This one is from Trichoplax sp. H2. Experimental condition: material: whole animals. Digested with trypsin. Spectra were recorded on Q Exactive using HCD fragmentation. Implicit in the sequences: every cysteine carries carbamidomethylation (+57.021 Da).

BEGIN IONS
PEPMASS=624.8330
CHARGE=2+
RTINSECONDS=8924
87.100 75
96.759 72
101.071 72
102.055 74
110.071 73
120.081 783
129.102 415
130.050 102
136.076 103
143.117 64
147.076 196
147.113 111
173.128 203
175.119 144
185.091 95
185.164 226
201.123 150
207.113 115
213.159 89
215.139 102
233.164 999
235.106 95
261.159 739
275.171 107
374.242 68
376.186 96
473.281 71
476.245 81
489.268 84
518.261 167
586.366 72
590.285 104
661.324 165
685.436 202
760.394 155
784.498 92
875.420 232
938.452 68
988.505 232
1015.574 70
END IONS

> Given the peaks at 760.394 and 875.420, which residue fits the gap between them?
gap=115.026; residue=aspartate (D); residue mass=115.027

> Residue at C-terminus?
Glutamine [Q].

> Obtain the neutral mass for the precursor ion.
1247.651 Da, i.e. (m/z − 1.00728) × 2.

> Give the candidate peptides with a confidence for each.
IFLDVANSNKQ, very high, 99%

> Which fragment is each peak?
Imm-Q 101.071
Imm-F 120.081
y1-NH3 130.050
y1 147.076
a2 233.164
b2 261.159
y2 275.171
b3 374.242
FLD internal 376.186
y4 476.245
b4 489.268
y5 590.285
y6 661.324
y7 760.394
y8 875.420
y9 988.505
Likely interfering peptide: FSGSSVVIVAQR (2+, m/z 625.35): y1 175.119, b2 235.106, y4 473.281, y5 586.366, y6 685.436, y7 784.498